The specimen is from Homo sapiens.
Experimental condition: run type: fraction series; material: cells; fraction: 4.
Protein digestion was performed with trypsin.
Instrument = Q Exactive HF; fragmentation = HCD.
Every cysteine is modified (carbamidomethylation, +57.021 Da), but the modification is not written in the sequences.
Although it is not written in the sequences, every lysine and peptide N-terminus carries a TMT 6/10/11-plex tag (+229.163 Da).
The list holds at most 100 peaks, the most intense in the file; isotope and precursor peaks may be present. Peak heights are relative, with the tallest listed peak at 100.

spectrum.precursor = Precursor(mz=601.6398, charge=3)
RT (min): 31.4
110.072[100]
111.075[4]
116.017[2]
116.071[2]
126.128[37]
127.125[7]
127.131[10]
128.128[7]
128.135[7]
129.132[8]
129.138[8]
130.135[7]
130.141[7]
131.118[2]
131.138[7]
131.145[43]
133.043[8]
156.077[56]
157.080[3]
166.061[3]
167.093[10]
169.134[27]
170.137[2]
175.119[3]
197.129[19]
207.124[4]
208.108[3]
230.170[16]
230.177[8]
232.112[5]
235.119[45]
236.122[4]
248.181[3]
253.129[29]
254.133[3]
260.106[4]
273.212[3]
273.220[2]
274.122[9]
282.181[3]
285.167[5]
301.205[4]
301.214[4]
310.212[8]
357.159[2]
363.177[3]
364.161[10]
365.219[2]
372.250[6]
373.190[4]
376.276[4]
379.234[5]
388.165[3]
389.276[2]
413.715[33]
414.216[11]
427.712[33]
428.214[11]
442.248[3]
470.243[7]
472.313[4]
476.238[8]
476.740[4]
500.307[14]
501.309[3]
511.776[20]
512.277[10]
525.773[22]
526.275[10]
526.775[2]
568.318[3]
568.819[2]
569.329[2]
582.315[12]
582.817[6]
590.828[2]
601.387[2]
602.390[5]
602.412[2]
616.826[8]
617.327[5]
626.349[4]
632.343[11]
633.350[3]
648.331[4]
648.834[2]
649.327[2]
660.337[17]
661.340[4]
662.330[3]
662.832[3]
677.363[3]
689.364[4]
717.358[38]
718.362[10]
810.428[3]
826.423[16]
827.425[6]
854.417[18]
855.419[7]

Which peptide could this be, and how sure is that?
AAQCGHPVLCVQPH
Confidence in the match: 99%
Other contenders: none

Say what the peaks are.
156.077 y1
253.129 y2
301.205 b1
372.250 b2
500.307 b3
660.337 b4
717.358 b5
854.417 b6
427.712 b6^2
476.238 b7^2
525.773 b8^2
582.315 b9^2
662.330 b10^2
235.119 y2-H2O
363.177 y3-H2O
364.161 y3-NH3
273.212 a1
472.313 a3
632.343 a4
689.364 a5
826.423 a6
169.134 internal PV-CO
197.129 internal PV
232.112 internal CV-CO
260.106 internal CV
274.122 internal LC
310.212 internal PVL
373.190 internal VLC
388.165 internal CVQ
470.243 internal PVLC
110.072 immonium H
133.043 immonium C(cam)
230.170 whole tag
126.128 reporter ion
127.125 reporter ion
127.131 reporter ion
128.128 reporter ion
128.135 reporter ion
129.132 reporter ion
129.138 reporter ion
130.135 reporter ion
130.141 reporter ion
131.138 reporter ion
131.145 reporter ion
111.075 immonium H 13C
157.080 y1 13C
170.137 internal PV-CO 13C
236.122 y2-H2O 13C
254.133 y2 13C
428.214 b6^2 13C
476.740 b7^2 13C
501.309 b3 13C
526.275 b8^2 13C
526.775 b8^2 13C2
582.817 b9^2 13C
633.350 a4 13C
661.340 b4 13C
662.832 b10^2 13C
718.362 b5 13C
827.425 a6 13C
855.419 b6 13C

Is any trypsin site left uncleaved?
There are none.

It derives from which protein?
Nuclear factor 1 C-type (NFIC, P08651), residues 154 to 167.

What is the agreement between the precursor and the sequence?
Expected m/z 601.6379; deviation +3.2 ppm.